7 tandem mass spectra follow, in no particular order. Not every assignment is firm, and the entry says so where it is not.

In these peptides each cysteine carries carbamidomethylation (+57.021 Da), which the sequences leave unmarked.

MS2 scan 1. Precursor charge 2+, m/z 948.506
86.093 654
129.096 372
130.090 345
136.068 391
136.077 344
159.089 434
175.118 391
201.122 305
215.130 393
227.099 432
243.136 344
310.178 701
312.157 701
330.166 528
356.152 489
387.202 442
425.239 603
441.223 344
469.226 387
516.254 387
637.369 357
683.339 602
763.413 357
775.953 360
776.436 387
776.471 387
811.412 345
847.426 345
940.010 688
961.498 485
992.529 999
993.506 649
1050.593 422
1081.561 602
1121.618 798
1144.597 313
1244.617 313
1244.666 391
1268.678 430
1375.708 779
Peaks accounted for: no assignments
Leading candidate: no reliable match

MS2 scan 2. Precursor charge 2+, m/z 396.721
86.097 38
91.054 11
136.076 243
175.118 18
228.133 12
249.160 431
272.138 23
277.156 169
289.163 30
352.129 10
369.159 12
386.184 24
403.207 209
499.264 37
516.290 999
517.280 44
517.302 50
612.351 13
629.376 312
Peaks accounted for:
mz,ion
175.118,y1
289.163,y2
403.207,y4
516.290,y5
277.156,b2
272.138,y2-NH3
386.184,y4-NH3
499.264,y5-NH3
249.160,a2
228.133,int. LGG
86.097,L/I immonium
136.076,Y immonium
Leading candidate: LYLGGNR (confidence 65%)

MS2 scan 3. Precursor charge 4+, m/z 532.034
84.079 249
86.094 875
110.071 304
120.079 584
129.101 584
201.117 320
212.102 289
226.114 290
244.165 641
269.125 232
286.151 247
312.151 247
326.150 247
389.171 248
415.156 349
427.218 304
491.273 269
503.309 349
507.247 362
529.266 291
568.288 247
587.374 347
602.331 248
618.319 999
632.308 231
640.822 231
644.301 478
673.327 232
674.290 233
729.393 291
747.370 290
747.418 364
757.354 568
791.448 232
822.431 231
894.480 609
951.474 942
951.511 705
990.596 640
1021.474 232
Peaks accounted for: no assignments
Leading candidate: unidentified

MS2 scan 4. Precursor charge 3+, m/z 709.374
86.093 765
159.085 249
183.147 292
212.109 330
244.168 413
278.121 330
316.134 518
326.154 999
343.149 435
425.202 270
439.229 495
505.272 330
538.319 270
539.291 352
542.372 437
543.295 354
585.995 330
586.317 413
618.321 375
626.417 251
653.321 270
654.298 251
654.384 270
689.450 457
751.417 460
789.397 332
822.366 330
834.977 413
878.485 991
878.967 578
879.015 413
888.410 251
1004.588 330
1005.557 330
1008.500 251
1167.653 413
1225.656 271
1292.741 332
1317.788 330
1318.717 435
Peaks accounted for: no assignments
Leading candidate: no reliable match

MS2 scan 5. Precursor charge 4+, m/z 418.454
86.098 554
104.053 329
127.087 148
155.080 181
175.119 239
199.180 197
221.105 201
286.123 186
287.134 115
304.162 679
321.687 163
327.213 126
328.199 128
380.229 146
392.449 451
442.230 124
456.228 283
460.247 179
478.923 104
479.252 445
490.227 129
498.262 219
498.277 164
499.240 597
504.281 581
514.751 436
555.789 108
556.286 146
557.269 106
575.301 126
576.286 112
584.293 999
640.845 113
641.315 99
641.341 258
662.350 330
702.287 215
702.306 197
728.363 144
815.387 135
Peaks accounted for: no assignments
Leading candidate: not identified

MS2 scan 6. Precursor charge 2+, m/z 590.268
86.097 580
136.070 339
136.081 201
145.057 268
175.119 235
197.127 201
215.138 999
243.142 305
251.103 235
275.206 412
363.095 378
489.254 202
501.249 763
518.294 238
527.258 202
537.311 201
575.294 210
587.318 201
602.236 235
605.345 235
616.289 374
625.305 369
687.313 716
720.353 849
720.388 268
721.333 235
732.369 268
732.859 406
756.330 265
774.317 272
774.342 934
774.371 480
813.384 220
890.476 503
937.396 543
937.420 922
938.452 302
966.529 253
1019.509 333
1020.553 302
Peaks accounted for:
mz,ion
175.119,y1
501.249,y3
687.313,y5
774.342,y6
937.396,y7
756.330,y6-H2O
215.138,a2
86.097,L/I immonium
Leading candidate: EIYSADYYR (confidence 85%)
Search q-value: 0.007; Residues the ladder does not order: E1-I2, A5-D6

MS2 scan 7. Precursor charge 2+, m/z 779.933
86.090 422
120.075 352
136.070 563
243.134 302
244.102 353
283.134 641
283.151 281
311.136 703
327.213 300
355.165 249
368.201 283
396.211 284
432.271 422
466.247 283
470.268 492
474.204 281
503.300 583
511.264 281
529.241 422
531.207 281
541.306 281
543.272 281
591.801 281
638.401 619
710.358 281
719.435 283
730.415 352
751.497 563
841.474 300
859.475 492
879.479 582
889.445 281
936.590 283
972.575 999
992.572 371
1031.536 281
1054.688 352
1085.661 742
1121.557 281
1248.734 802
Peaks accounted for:
mz,ion
503.300,y4
730.415,y6
859.475,y7
311.136,b2
474.204,b3
Leading candidate: YFYLLENLAWVK (confidence 50%); alternatively YFYLLENIAWVK (confidence 30%)

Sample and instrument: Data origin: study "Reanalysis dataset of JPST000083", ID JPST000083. Species: Homo sapiens. Deep proteome profiling of a human induced pluripotent stem cell line by single-shot LC-MS/MS on a two-meter monolithic silica C18 capillary column without prefractionation. there are no experimental groups. Cleavage enzyme: trypsin. Data were collected on TripleTOF 5600.